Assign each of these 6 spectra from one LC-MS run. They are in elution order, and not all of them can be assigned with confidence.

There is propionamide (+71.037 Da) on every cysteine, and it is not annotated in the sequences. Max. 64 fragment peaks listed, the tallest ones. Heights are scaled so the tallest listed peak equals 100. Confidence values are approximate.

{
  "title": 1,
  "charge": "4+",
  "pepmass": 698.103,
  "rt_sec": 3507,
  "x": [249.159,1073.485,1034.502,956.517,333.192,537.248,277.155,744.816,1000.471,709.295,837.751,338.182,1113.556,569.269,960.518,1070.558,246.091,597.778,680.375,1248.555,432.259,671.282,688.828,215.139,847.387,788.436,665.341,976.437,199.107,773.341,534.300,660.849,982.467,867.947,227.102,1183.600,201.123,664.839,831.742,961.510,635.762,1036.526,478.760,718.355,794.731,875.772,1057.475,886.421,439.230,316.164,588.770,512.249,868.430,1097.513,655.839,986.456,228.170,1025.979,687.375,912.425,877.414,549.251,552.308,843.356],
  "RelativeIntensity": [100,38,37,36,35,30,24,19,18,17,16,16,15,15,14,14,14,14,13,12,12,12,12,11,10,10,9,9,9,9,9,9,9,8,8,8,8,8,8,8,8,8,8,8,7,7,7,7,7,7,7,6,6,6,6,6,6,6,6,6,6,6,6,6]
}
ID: YLESVKPFANEEEYKNTEAIVWK selected as M+2 [0.85]
Calculated monoisotopic mass: 2786.3803 Da
Intensity explained: 31%
From protein: Peroxisomal carnitine O-octanoyltransferase (CROT, O19094)
Residues: 35-57
Order not shown by the fragments: Y1-L2, S4-K6, P7-K15, N16-I20, W22-K23
Peaks accounted for: 333.192 (y2), 432.259 (y3), 960.518 (y8), 1034.502 (y17^2), 794.731 (y20^3), 837.751 (y21^3), 277.155 (b2), 316.164 (y2-NH3), 1025.979 (y17-NH3^2), 249.159 (a2)

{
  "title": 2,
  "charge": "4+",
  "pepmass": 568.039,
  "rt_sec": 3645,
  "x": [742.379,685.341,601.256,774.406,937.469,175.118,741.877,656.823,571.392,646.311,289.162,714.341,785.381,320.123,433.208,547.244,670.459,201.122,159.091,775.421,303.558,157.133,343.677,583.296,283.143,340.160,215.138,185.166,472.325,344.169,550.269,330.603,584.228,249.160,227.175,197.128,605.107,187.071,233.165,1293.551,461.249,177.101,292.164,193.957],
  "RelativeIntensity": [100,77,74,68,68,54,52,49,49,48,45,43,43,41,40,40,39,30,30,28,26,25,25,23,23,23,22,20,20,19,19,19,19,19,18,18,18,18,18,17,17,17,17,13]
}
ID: DGKGENLAIGFDIYKVEENR selected as M+2 [0.99]
Calculated monoisotopic mass: 2266.1230 Da
Intensity explained: 65%
From protein: Calpain-5 (CAPN5, F1MQD1)
Residues: 416-435
Order not shown by the fragments: D1-N6, D12-I13
Peaks accounted for: 175.118 (y1), 289.162 (y2), 547.244 (y4), 646.311 (y5), 774.406 (y6), 937.469 (y7), 583.296 (y9^2), 656.823 (y10^2), 685.341 (y11^2), 741.877 (y12^2), 601.256 (b6), 714.341 (b7), 785.381 (b8), 283.143 (b3-H2O), 340.160 (b4-H2O), 584.228 (b6-NH3), 187.071 (int GE), 292.164 (int YK), 320.123 (int GFD), 433.208 (int IGFD), 742.379 (y12^2 isotope)

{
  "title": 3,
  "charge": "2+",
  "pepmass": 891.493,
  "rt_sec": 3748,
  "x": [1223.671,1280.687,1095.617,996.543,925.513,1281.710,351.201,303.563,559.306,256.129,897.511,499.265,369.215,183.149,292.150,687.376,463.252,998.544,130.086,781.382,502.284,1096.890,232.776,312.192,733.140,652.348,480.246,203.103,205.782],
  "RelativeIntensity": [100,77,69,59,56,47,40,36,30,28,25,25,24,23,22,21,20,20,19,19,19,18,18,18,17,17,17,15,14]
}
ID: GGRVEIEAIAVQGPLTTA [0.90]
Calculated monoisotopic mass: 1780.9683 Da
Intensity explained: 63%
From protein: 2-iminobutanoate/2-iminopropanoate deaminase (RIDA, Q3T114)
Residues: 118-135
Order not shown by the fragments: G1-E5, I6-I9, P14-L15, T16-A18
Peaks accounted for: 292.150 (y3), 502.284 (y5), 559.306 (y6), 687.376 (y7), 499.265 (b5), 925.513 (b9), 463.252 (b9^2), 996.543 (b10), 1095.617 (b11), 1223.671 (b12), 1280.687 (b13), 897.511 (a9), 203.103 (int TT), 312.192 (int PLT), 369.215 (int GPLT)

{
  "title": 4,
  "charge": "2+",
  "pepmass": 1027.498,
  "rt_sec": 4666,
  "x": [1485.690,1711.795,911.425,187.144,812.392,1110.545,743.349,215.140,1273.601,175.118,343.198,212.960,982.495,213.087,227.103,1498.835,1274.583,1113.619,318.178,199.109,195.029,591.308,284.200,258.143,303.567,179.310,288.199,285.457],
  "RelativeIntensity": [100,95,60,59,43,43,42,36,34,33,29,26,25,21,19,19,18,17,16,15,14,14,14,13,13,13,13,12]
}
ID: TLQPEPDYGAAVAFFEE(+14.02)R [0.80] or TLQPEPDYGAAVAFFE(+14.02)ER [0.10]
From protein: N-acyl-aliphatic-L-amino acid amidohydrolase (ACY1, F6REA4)
Residues: 24-41
Peaks accounted for, assuming the first: 175.118 (y1), 318.178 (y2), 812.392 (y6), 982.495 (y8), 1110.545 (y10), 1273.601 (y11), 1485.690 (y13), 743.349 (y13^2), 1711.795 (y15), 215.140 (b2), 343.198 (b3), 911.425 (y16-H2O^2), 187.144 (a2), 199.109 (int PE-CO), 213.087 (int PD), 227.103 (int PE)

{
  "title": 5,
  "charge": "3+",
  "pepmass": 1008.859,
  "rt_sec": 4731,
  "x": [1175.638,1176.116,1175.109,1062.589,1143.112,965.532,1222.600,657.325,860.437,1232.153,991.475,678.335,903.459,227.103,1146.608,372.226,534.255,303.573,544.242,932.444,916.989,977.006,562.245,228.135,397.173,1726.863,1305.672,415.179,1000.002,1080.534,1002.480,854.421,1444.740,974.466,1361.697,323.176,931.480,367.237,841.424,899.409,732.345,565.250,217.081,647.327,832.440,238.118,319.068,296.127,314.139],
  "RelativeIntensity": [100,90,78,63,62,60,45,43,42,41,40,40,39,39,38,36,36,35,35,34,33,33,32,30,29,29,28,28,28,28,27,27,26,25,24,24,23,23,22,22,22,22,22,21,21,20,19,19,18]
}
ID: TPESFLGPNAALVDLDSLVSRPGPAM(+15.99)PGAK selected as M+1 [0.50] or TPESFLGPNAALVDLDSLVSRP(+15.99)GPAMPGAK selected as M+1 [0.10]
Peaks accounted for, assuming the first: 372.226 (y4), 841.424 (y9), 1726.863 (y17), 1146.608 (y23^2), 1175.109 (y24^2), 415.179 (b4), 562.245 (b5), 732.345 (b7), 534.255 (y11-NH3^2), 1143.112 (y24-CH4SO^2), 397.173 (b4-H2O), 544.242 (b5-H2O), 657.325 (b6-H2O)

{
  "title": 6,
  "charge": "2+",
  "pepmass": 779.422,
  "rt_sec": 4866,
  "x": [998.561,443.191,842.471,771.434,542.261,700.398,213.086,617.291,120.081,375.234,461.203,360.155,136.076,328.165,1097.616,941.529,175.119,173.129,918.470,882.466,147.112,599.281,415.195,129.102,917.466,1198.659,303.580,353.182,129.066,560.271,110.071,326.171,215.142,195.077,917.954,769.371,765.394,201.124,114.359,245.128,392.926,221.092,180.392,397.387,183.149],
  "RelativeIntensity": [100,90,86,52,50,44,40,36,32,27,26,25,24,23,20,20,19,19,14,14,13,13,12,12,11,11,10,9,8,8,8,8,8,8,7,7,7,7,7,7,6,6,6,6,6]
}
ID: (+27.99)-SPFTVGVAAPLDLSR [0.90]
Calculated monoisotopic mass: 1556.8199 Da
Intensity explained: 74%
From protein: Filamin B (FLNB, E1BKX7)
Residues: 932-946
Order not shown by the fragments: S1-P2, P10-D12, L13-S14
Peaks accounted for: 175.119 (y1), 375.234 (y3), 700.398 (y6), 771.434 (y7), 842.471 (y8), 941.529 (y9), 998.561 (y10), 213.086 (b2), 360.155 (b3), 461.203 (b4), 560.271 (b5), 617.291 (b6), 195.077 (b2-H2O), 443.191 (b4-H2O), 542.261 (b5-H2O), 599.281 (b6-H2O), 173.129 (int TV-CO), 201.124 (int TV), 245.128 (int PF), 326.171 (int PLD), 120.081 (immonium F)

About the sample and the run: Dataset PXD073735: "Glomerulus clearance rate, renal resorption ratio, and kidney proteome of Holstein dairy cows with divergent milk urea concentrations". The sample analysed here came from Bos taurus. The peptides come from proteins digested with trypsin. The instrument was Q Exactive HF.